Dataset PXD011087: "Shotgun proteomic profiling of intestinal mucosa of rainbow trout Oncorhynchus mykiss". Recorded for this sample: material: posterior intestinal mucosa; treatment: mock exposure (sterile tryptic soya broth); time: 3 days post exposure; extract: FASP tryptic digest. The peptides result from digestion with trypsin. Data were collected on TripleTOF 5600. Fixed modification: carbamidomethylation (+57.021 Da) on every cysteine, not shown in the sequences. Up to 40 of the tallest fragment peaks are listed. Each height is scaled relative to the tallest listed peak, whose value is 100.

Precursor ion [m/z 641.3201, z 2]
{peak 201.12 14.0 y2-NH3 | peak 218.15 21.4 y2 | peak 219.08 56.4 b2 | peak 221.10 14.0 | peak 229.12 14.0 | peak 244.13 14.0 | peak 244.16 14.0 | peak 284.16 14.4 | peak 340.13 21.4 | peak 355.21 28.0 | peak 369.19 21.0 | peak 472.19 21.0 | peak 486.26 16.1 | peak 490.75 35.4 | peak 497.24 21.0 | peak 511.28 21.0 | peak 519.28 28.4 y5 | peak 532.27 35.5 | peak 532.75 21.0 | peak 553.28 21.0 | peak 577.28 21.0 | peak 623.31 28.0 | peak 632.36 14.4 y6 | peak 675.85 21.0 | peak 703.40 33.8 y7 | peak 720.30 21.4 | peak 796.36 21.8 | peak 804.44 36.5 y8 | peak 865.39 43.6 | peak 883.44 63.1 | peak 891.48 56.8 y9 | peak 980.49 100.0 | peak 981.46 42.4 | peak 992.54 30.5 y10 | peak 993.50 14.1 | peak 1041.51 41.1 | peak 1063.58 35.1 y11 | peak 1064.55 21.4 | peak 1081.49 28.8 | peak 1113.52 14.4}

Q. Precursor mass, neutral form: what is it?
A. Multiplying (m/z − 1.00728) by 2 gives a neutral mass of 1280.626 Da.

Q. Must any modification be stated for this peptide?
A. No modification to report.

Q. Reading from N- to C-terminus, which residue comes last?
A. It is lysine (K).

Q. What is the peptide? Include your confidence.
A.
1) SMATSTALDSVAK, 99%

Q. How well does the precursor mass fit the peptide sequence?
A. The m/z should be 641.3214 in theory, so the error is -2.0 ppm.

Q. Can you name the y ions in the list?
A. y2, y5, y6, y7, y8, y9, y10 and y11.

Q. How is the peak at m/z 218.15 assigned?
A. The peak at m/z 218.15 comes from y2, that is, the last 2 residues (AK), charge 1+.

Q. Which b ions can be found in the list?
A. b2.